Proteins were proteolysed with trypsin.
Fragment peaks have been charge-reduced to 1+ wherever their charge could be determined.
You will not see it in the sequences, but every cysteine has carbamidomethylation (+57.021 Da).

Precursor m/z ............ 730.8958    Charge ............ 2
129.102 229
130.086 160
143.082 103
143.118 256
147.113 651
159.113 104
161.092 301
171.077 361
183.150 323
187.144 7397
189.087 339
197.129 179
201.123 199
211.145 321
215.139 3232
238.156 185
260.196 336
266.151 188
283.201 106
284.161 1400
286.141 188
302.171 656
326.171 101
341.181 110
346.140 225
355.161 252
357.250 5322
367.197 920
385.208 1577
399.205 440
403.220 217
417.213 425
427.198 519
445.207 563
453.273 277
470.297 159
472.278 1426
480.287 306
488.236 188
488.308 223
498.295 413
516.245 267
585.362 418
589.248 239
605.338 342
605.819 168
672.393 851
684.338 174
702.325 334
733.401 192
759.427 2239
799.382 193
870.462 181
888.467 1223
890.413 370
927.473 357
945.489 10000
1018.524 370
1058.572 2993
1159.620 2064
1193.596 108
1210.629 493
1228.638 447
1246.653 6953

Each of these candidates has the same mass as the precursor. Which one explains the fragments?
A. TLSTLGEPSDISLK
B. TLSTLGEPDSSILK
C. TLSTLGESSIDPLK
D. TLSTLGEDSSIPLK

Candidate C. How many b and y ions match? 11 for A, 11 for B, 15 for C and 12 for D.

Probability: 0.99
Interpreted peaks: 129.102 = y1-18 | 130.086 = y1-17 | 147.113 = y1 | 161.092 = int ST-28 | 171.077 = int ST-18 | 183.150 = int PL-28 | 187.144 = a2 | 189.087 = int ST | 197.129 = b2-18 | 201.123 = int LS | 211.145 = int PL | 215.139 = b2 | 260.196 = y2 | 284.161 = b3-18 | 302.171 = b3 | 326.171 = int IDP | 357.250 = y3 | 385.208 = b4-18 | 403.220 = b4 | 472.278 = y4 | 498.295 = b5-18 | 585.362 = y5 | 672.393 = y6 | 759.427 = y7 | 870.462 = y8-18 | 888.467 = y8 | 927.473 = y9-18 | 945.489 = y9 | 1058.572 = y10 | 1159.620 = y11 | 1228.638 = y12-18 | 1246.653 = y12